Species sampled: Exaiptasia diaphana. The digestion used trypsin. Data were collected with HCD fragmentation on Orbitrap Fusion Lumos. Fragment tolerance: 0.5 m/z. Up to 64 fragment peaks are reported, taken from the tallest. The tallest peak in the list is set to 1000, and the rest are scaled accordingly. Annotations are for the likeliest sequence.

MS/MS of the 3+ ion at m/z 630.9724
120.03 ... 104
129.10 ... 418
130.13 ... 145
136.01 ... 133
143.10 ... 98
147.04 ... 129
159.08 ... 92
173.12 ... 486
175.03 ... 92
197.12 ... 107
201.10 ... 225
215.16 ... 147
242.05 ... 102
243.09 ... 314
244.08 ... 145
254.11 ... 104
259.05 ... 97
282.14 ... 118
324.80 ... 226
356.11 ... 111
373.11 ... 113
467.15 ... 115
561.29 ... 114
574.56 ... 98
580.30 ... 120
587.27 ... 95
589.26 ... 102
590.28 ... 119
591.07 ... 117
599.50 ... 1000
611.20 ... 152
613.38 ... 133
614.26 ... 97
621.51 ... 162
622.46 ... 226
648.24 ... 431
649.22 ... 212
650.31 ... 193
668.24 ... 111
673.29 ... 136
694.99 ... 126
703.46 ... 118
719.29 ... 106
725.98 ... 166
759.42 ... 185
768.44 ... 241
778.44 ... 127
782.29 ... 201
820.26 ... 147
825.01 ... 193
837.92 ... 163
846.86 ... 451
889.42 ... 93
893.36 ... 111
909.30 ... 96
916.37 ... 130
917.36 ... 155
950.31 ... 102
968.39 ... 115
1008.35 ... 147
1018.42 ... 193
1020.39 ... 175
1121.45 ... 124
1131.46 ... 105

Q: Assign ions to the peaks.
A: 147.04 y1 +K, 648.24 y5, 324.80 y5^2, 719.29 y6 +A, 820.26 y7 +T, 1020.39 y9 +AE, 768.44 y13^2, 825.01 y14^2 +L, 889.42 y15^2 +E, 243.09 b2 +(ac)-AE, 356.11 b3 +L, 622.46 b11^2, 129.10 y1-18, 259.05 y2-17, 467.15 b4-18, 613.38 b11-18^2, 120.03 immonium F, 649.22 y5 13C

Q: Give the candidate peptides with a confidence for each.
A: {"(ac)-AELEEEKAETAPFQEK": "very strong, 99%"}